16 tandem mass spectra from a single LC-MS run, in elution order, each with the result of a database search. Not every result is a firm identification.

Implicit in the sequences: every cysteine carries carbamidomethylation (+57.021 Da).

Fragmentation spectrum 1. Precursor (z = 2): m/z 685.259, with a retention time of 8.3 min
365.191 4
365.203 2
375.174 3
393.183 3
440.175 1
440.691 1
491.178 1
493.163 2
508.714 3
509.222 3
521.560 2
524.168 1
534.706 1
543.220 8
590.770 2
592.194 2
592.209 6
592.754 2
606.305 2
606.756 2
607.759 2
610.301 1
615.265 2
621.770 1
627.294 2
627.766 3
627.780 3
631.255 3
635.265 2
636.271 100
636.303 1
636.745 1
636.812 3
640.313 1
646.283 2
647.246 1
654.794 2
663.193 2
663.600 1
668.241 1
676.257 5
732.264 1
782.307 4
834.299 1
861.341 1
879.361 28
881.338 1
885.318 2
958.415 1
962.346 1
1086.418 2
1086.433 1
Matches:
* SVS[+79.9663]HPGSCSSER | 98%
Explained peaks:
mz,ion
782.307,y7
879.361,y8
508.714,y9^2
592.209,y10^2
732.264,b7
861.341,y8-18
543.220,y10-98^2
592.754,y11-98^2
393.183,b4-98
636.271,p-98^2
676.257,p-18^2

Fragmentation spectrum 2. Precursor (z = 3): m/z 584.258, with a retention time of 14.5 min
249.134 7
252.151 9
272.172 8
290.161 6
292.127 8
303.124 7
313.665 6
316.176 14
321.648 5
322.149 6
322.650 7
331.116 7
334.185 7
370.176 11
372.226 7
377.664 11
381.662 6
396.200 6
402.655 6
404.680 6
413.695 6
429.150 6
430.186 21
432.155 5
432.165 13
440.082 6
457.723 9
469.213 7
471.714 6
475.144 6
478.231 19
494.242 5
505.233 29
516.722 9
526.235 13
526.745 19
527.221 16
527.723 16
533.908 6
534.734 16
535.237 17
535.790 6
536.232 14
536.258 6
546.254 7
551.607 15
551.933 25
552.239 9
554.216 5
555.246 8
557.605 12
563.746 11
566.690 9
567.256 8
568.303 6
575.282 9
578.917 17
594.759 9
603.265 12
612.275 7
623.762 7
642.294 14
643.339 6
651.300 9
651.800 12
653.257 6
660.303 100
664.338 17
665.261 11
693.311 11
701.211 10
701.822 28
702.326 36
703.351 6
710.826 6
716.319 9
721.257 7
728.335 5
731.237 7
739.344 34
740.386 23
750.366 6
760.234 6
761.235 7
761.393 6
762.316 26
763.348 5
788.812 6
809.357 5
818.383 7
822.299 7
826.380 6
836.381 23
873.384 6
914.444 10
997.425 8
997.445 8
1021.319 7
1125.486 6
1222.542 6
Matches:
* HLT[+79.9663]PPQGNSPHSNER | 99%
Explained peaks:
mz,ion
505.233,y4
642.294,y5
321.648,y5^2
739.344,y6
370.176,y6^2
826.380,y7
413.695,y7^2
997.445,y9
1125.486,y10
1222.542,y11
660.303,y12^2
432.165,b3
377.664,b6^2
555.246,b10^2
623.762,b11^2
788.812,b14^2
809.357,y7-17
404.680,y7-18^2
603.265,y11-17^2
651.300,y12-18^2
651.800,y12-17^2
701.822,y13-98^2
334.185,b3-98
914.444,b9-98
457.723,b9-98^2
551.607,p-98^3
322.149,int SPH
702.326,y13-98^2 iso1

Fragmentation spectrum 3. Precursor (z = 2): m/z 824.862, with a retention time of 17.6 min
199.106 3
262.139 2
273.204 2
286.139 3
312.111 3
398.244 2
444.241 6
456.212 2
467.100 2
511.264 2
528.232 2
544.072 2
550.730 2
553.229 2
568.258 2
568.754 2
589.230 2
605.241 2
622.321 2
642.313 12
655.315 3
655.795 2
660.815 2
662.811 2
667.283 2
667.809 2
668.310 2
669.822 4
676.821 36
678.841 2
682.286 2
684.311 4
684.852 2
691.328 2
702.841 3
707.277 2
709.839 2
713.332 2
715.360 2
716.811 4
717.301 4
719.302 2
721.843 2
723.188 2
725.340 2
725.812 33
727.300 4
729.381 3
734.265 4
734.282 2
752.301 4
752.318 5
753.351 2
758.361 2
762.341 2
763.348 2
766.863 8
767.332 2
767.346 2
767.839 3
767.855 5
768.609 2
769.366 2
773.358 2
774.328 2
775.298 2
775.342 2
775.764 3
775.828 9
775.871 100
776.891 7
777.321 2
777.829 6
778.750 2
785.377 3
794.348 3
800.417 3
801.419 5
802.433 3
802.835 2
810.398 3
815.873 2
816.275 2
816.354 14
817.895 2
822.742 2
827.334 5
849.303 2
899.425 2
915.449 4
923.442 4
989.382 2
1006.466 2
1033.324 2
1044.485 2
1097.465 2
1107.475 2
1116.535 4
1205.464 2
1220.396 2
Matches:
* TPS[+79.9663]PAAEDAREPEAK | 99%
Explained peaks:
mz,ion
444.241,y4
729.381,y6
800.417,y7
915.449,y8
1044.485,y9
642.313,y12^2
725.812,y13^2
774.328,y14^2
199.106,b2
605.241,b6
734.282,b7
849.303,b8
1205.464,b11
676.821,y13-98^2
716.811,y13-18^2
717.301,y13-17^2
725.340,y14-98^2
707.277,b13-18^2
775.871,p-98^2
815.873,p-18^2
816.354,p-17^2

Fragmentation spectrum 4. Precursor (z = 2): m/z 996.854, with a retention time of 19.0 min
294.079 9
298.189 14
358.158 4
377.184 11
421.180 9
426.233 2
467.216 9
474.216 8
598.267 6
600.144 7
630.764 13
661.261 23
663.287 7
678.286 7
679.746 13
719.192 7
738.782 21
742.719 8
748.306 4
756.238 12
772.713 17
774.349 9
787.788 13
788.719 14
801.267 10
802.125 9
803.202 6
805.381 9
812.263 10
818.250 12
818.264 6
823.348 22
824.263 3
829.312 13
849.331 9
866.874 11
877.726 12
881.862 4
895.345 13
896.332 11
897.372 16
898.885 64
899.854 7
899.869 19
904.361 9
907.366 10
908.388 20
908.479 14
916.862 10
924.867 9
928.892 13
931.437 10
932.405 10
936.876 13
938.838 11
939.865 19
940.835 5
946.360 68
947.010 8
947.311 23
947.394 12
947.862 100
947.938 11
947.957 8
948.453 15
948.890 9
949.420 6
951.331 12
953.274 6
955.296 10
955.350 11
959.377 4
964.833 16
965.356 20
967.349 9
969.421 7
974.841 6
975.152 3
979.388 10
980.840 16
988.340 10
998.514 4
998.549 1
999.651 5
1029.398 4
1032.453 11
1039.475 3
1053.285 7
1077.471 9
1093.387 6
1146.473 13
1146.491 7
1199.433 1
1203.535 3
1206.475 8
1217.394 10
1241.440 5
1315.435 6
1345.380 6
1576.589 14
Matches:
* DLTHS[+79.9663]DS[+79.9663]ESSLHM[+15.9949]SDR | 55%
* DLTHS[+79.9663]DSESS[+79.9663]LHM[+15.9949]SDR | 15%
* DLTHS[+79.9663]DSES[+79.9663]SLHM[+15.9949]SDR | 10%
* another sequence or form | 20%
The site of the modification is ambiguous.
Explained peaks for the leading candidate:
mz,ion
377.184,y3
661.261,y5
774.349,y6
1077.471,y9
467.216,b4
1146.491,y10-98
818.264,b7-98
947.311,b8-98
947.862,p-98^2
988.340,p-17^2

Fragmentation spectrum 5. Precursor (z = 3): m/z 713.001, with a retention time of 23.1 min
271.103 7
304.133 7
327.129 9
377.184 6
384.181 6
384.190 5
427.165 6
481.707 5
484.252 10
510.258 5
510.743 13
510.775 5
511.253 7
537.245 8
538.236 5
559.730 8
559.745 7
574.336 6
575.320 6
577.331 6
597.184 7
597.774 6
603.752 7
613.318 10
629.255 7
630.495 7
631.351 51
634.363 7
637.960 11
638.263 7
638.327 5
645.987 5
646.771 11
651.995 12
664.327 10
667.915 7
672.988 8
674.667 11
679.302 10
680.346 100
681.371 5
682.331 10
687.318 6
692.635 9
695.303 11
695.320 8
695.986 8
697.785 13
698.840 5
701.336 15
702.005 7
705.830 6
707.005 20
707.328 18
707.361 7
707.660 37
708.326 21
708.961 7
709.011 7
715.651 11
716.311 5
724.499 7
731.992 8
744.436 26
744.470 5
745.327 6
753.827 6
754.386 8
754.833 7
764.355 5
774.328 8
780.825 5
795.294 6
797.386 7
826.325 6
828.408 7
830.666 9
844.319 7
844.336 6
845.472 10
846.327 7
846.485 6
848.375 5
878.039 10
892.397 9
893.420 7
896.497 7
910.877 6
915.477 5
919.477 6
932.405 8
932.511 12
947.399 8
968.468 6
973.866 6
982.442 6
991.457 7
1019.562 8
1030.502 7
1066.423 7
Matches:
* SNS[+79.9663]LDKHQQSSTLGNSVVR | 85%
* S[+79.9663]NSLDKHQQSSTLGNSVVR | 10%
The site of the modification is ambiguous.
Explained peaks for the leading candidate:
mz,ion
574.336,y5
631.351,y6
744.436,y7
845.472,y8
932.511,y9
1019.562,y10
638.327,y12^2
828.408,y15^2
968.468,y17^2
597.184,b5
559.730,b9^2
646.771,b11^2
753.827,b13^2
932.405,b17^2
915.477,y9-17
919.477,y17-98^2
271.103,b3-98
384.190,b4-98
764.355,b7-98
844.336,b7-18
510.743,b9-98^2
597.774,b11-98^2
638.263,b11-17^2
745.327,b13-17^2
680.346,p-98^3
707.005,p-18^3
707.328,p-17^3
707.660,p-17^3 iso1

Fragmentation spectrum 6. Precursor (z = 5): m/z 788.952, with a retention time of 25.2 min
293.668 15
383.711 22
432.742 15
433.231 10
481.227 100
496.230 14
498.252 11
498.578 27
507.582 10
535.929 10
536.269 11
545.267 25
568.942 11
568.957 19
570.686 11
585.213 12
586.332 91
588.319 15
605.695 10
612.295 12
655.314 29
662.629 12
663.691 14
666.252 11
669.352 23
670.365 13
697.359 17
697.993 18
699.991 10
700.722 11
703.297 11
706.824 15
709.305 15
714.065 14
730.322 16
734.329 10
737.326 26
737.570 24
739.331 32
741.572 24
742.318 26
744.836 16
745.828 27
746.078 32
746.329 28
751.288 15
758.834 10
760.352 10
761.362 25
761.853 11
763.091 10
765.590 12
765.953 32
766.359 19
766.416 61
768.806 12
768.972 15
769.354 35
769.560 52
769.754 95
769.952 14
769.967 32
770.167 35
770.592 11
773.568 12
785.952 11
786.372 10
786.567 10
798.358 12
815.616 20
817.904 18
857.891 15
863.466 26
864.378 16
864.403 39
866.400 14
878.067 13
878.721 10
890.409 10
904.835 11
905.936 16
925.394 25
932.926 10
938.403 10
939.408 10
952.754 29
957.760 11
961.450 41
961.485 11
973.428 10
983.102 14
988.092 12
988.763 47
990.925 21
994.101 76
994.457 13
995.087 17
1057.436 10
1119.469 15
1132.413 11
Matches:
* NRPGLSYHYAHSHLAEEEGEDKEDSQPPT[+79.9663]PVSQR | 90%
Explained peaks:
mz,ion
586.332,y5
293.668,y5^2
864.403,y7
961.450,y8
481.227,y8^2
545.267,y9^2
925.394,y16^2
703.297,y18^3
507.582,b13^3
568.957,b15^3
697.993,b18^3
798.358,b21^3
994.101,b26^3
766.416,y7-98
383.711,y7-98^2
863.466,y8-98
769.354,p-98^5
769.560,p-98^5 iso1
769.754,p-98^5 iso2
769.952,p-98^5 iso3

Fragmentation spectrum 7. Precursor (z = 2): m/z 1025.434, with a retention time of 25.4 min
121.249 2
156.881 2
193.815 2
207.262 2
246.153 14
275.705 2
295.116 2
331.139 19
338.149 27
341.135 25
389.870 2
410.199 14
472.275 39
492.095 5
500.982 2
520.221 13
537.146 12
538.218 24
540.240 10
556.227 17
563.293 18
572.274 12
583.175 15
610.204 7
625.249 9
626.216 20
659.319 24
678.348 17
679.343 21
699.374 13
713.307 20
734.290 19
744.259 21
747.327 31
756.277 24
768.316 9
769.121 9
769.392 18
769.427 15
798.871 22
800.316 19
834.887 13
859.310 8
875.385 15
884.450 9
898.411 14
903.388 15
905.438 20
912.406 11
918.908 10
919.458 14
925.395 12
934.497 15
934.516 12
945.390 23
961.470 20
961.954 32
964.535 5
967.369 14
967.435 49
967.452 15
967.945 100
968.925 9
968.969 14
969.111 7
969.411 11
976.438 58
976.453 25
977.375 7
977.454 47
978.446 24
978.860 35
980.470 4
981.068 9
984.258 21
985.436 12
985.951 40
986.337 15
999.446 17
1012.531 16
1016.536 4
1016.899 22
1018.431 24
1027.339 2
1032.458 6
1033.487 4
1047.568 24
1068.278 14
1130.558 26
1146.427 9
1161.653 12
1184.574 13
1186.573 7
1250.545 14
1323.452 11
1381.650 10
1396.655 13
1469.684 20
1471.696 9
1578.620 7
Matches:
* GASS[+79.9663]AEAPDGDKDAPEPLDK | 55%
* GAS[+79.9663]SAEAPDGDKDAPEPLDK | 35%
The site of the modification is ambiguous.
Explained peaks for the leading candidate:
mz,ion
472.275,y4
1012.531,y9
1184.574,y11
1396.655,y13
798.871,y15^2
583.175,b6
912.406,y18-98^2
768.316,b9-98
903.388,b19-98^2
976.453,p-98^2

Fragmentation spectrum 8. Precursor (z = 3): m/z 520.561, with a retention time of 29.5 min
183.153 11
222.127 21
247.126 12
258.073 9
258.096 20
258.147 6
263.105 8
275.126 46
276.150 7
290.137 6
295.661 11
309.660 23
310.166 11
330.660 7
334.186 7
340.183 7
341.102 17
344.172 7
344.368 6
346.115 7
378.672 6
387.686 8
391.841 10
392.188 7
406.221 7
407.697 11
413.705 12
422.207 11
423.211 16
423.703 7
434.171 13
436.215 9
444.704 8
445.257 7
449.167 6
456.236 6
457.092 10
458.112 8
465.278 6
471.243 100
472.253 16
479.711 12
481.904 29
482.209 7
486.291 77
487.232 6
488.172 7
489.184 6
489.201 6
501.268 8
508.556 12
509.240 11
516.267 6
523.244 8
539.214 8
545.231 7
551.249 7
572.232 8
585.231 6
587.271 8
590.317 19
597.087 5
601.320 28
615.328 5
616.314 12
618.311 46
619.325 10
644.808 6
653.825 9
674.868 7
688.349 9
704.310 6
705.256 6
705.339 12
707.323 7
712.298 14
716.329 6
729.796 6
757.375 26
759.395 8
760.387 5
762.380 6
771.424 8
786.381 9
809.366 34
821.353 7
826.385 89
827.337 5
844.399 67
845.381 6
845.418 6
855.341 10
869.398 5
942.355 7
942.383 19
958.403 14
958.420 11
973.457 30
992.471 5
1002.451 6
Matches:
* HHPVFSS[+79.9663]SDPLEK | 85%
* HHPVFS[+79.9663]SSDPLEK | 10%
* HHPVFSSS[+79.9663]DPLEK | 5%
The site of the modification is ambiguous.
Explained peaks for the leading candidate:
mz,ion
276.150,y2
486.291,y4
601.320,y5
688.349,y6
855.341,y7
942.383,y8
545.231,y9^2
275.126,b2
471.243,b4
618.311,b5
309.660,b5^2
705.339,b6
258.147,y2-18
757.375,y7-98
844.399,y8-98
344.172,b6-18^2
387.686,b7-98^2
247.126,a2
590.317,a5
334.186,int HPV
340.183,int PLE
457.092,int SS[+79.9663]SD

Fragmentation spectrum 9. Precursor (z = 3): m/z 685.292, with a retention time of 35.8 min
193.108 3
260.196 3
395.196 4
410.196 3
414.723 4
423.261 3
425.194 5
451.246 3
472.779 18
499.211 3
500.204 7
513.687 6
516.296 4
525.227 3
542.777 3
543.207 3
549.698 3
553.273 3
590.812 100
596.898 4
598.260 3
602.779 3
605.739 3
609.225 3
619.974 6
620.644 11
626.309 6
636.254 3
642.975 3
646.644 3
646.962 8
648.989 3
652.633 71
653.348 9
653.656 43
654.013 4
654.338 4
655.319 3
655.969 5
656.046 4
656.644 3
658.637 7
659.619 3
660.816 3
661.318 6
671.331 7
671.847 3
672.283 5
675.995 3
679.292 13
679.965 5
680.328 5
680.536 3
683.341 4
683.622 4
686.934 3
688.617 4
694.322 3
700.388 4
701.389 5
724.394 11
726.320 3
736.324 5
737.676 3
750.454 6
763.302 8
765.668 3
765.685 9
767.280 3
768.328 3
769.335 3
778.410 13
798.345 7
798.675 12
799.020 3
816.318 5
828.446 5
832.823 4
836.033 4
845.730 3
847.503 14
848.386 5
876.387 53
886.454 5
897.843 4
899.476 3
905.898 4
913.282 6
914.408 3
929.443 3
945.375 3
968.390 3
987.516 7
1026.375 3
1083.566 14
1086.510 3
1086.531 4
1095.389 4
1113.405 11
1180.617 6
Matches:
* S[+79.9663]RSRS[+79.9663]PHEAGFCVYLK | 55%
* SRS[+79.9663]RS[+79.9663]PHEAGFCVYLK | 20%
* S[+79.9663]RS[+79.9663]RSPHEAGFCVYLK | 15%
The site of the modification is ambiguous.
Explained peaks for the leading candidate:
mz,ion
260.196,y2
423.261,y3
886.454,y7
1086.531,y9
660.816,y11^2
816.318,b13^2
897.843,b14^2
636.254,b5-98
500.204,b8-98^2
945.375,b15-18^2
652.633,p-98^3
679.292,p-18^3

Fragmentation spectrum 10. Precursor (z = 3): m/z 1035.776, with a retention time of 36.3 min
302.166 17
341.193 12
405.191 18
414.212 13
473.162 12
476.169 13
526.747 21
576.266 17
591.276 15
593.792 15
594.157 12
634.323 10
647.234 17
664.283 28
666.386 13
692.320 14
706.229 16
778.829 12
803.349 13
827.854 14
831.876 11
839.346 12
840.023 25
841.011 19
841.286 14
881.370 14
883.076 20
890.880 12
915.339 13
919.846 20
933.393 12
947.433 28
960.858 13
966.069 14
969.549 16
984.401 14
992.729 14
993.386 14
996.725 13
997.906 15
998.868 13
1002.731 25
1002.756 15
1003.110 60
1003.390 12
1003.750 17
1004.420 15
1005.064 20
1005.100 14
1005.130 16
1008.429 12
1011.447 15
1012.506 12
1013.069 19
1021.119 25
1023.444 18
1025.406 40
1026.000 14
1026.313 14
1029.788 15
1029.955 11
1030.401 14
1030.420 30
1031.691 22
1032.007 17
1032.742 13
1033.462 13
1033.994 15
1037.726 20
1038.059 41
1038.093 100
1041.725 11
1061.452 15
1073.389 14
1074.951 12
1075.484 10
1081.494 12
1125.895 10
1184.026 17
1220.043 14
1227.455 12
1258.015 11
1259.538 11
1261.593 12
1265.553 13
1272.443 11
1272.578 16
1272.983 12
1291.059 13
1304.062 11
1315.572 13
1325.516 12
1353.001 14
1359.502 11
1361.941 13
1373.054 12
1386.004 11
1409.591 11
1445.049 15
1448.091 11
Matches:
* S[+79.9663]QEMVHLVNKESSETPDQFM[+15.9949]TADETR | 80%
* SQEMVHLVNKESSET[+79.9663]PDQFM[+15.9949]TADETR | 5%
* another sequence or form | 15%
The site of the modification is ambiguous.
Explained peaks for the leading candidate:
mz,ion
591.276,y5
692.320,y6
839.346,y7
778.829,y13^2
1004.420,b8
1258.015,b21^2
1409.591,y12-18
881.370,b15-18^2
947.433,b17-98^2
1011.447,b18-98^2
1003.110,p-98^3
1029.788,p-18^3

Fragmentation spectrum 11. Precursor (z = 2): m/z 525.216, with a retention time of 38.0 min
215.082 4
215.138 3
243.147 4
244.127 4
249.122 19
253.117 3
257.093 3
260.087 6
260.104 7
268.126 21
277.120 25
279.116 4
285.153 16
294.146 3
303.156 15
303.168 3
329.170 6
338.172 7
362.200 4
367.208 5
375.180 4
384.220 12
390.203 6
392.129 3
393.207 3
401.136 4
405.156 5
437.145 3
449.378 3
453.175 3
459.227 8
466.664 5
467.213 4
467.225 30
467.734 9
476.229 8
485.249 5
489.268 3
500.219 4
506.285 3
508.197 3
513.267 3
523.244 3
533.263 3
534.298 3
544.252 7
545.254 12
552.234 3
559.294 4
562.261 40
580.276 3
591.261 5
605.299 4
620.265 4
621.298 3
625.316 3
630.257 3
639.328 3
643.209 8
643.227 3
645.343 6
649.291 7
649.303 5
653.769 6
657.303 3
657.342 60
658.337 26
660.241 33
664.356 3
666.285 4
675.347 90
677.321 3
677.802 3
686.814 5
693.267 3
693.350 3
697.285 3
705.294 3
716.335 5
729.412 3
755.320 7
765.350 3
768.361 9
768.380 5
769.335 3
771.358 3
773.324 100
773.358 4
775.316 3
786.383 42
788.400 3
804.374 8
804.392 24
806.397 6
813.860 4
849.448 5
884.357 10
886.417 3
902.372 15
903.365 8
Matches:
* FEICVSS[+79.9663]K | 60%
* FEICVS[+79.9663]SK | 40%
The site of the modification is ambiguous.
Explained peaks for the leading candidate:
mz,ion
401.136,y3
500.219,y4
660.241,y5
773.324,y6
902.372,y7
277.120,b2
390.203,b3
649.303,b5
303.168,y3-98
562.261,y5-98
643.209,y5-17
675.347,y6-98
755.320,y6-18
338.172,y6-98^2
804.392,y7-98
884.357,y7-18
249.122,a2
476.229,p-98^2

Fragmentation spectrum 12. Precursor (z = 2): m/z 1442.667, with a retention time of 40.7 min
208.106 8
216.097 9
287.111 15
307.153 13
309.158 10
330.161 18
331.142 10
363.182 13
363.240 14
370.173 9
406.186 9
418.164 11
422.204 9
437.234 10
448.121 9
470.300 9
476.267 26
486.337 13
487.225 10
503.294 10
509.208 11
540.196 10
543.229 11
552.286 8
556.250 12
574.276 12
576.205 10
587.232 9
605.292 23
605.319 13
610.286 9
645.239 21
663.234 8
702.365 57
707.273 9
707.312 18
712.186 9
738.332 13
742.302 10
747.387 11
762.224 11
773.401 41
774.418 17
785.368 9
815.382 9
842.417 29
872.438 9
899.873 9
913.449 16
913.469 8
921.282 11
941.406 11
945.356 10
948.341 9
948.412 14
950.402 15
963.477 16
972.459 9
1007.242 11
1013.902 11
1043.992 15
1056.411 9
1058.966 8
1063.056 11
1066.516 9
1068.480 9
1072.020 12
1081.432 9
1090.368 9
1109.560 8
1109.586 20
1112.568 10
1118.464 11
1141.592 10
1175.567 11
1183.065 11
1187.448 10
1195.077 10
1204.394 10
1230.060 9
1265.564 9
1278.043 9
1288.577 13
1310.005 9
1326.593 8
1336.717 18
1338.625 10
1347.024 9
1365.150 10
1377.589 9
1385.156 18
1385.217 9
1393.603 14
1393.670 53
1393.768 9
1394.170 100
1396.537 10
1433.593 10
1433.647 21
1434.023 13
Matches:
* SEEETSPLVTHQNPAGPVAS[+79.9663]APELESK | 90%
Explained peaks:
mz,ion
363.182,y3
476.267,y4
605.319,y5
702.365,y6
773.401,y7
576.205,b5
663.234,b6
972.459,b9
1338.625,b12
842.417,y8-98
913.469,y9-98
1109.586,y11-98
948.412,y18-17^2
645.239,b6-18
742.302,b7-18
1393.670,p-98^2
1433.647,p-18^2
1394.170,p-98^2 iso1

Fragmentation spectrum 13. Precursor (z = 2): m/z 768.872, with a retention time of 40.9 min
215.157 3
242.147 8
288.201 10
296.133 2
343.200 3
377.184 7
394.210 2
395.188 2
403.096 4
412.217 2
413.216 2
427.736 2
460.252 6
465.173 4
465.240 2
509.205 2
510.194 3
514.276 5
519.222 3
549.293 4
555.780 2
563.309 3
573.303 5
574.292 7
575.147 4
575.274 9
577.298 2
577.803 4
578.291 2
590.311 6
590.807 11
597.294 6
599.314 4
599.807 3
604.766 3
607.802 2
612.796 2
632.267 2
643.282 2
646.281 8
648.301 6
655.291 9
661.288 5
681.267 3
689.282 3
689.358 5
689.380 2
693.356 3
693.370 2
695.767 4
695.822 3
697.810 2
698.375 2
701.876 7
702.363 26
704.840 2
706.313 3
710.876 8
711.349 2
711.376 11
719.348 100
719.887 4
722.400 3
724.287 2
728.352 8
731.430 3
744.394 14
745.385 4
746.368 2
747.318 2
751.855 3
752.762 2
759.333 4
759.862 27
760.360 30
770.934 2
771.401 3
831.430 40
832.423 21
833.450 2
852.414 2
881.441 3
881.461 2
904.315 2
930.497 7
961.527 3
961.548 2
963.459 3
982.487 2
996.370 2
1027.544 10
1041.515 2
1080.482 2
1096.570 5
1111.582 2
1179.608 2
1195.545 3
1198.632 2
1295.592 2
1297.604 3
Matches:
* QITS[+79.9663]PVSGINGDIR | 98%
Explained peaks:
mz,ion
288.201,y2
460.252,y4
574.292,y5
744.394,y7
831.430,y8
930.497,y9
1027.544,y10
514.276,y10^2
1295.592,y12
648.301,y12^2
704.840,y13^2
242.147,b2
343.200,b3
510.194,b4
706.313,b6
963.459,b9
1096.570,y11-98
599.314,y12-98^2
412.217,b4-98
689.282,b6-17
719.887,p-98^2
759.862,p-18^2
760.360,p-17^2
465.173,int TS[+79.9663]PV

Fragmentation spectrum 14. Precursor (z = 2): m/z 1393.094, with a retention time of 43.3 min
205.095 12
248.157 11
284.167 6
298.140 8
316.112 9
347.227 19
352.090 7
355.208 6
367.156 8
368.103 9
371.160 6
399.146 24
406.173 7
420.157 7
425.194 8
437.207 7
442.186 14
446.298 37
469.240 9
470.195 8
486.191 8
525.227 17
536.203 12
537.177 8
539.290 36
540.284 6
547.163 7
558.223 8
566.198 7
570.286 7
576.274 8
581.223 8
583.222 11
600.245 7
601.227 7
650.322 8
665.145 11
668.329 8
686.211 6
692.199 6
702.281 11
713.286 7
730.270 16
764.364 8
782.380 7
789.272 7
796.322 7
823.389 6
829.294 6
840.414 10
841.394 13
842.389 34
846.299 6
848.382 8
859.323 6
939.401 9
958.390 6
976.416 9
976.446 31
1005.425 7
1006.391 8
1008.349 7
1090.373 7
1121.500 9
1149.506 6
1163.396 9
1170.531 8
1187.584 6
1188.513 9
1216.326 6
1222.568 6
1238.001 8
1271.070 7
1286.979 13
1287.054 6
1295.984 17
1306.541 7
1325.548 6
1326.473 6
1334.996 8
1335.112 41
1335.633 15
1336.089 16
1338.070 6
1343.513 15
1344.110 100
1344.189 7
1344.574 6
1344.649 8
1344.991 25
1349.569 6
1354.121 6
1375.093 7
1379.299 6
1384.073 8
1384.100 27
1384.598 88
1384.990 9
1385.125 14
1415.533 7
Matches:
* EDSRGSLIPEGAT[+79.9663]GFPDQGNTGENTR | 25%
* EDSRGS[+79.9663]LIPEGATGFPDQGNTGENTR | 20%
* EDS[+79.9663]RGSLIPEGATGFPDQGNTGENTR | 10%
* another sequence or form | 45%
The site of the modification is ambiguous.
Explained peaks for the leading candidate:
mz,ion
576.274,y5
848.382,y8
976.446,y9
1188.513,y11
1149.506,y22^2
1271.070,y24^2
470.195,b4-18
840.414,b8-18
1344.110,p-98^2
1384.100,p-18^2
1384.598,p-17^2

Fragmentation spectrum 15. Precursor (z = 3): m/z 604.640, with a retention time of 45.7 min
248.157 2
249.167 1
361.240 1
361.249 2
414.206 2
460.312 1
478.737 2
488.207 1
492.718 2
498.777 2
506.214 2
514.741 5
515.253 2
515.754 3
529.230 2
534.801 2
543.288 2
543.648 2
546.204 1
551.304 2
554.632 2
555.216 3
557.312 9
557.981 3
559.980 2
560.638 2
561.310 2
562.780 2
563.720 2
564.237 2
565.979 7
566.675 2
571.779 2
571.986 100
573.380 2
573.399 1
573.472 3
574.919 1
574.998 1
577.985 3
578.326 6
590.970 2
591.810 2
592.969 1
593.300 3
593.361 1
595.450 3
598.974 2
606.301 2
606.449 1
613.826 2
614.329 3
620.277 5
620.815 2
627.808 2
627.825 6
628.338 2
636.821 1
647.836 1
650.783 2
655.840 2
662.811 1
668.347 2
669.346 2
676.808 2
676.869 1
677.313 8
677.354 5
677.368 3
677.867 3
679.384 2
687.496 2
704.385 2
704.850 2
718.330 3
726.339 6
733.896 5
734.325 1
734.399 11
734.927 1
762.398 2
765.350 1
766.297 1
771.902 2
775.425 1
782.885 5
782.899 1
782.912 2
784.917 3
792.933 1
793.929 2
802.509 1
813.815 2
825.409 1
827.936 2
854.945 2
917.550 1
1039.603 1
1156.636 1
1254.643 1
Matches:
* S[+79.9663]TSRDRLDDIIVLTK | 40%
* STS[+79.9663]RDRLDDIIVLTK | 40%
* ST[+79.9663]SRDRLDDIIVLTK | 15%
The site of the modification is ambiguous.
Explained peaks for the leading candidate:
mz,ion
248.157,y2
361.240,y3
460.312,y4
573.399,y5
593.361,y10^2
506.214,b8^2
563.720,b9^2
620.277,b10^2
676.808,b11^2
726.339,b12^2
782.885,b13^2
414.206,b4-98
529.230,b5-98
766.297,b6-17
514.741,b9-98^2
555.216,b9-17^2
1254.643,b11-98
627.825,b11-98^2
677.354,b12-98^2
733.896,b13-98^2
571.986,p-98^3
598.974,p-17^3

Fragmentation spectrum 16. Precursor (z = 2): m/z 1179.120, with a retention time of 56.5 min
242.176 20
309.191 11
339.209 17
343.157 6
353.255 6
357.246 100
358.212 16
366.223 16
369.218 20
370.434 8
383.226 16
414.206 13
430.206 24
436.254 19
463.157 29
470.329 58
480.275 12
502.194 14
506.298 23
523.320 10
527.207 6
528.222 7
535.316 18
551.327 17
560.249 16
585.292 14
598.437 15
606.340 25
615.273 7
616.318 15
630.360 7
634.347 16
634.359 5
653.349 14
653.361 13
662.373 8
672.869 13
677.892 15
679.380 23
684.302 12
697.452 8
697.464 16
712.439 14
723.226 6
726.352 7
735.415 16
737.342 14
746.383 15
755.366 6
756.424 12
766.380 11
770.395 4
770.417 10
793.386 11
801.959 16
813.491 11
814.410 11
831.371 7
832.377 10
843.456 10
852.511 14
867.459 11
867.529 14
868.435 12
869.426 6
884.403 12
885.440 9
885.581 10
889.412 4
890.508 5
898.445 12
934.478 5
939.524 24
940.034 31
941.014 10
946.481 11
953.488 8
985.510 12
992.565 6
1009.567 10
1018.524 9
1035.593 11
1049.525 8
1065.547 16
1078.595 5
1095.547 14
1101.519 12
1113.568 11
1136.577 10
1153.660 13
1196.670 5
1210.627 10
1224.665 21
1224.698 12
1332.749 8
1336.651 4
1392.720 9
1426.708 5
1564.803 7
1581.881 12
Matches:
* VIST[+79.9663]PPTPIFPISDDVGAIPIK | 55%
* VIS[+79.9663]TPPTPIFPISDDVGAIPIK | 30%
* another sequence or form | 15%
The site of the modification is ambiguous.
Explained peaks for the leading candidate:
mz,ion
357.246,y3
470.329,y4
697.464,y7
1224.698,y12
1581.881,y15
890.508,y17^2
383.226,b4-98
480.275,b5-98
560.249,b5-18
1035.593,b10-98
1332.749,b13-98

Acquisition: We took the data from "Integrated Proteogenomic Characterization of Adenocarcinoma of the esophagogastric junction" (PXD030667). Sample: Homo sapiens. Digested with trypsin. The data come from autoflex.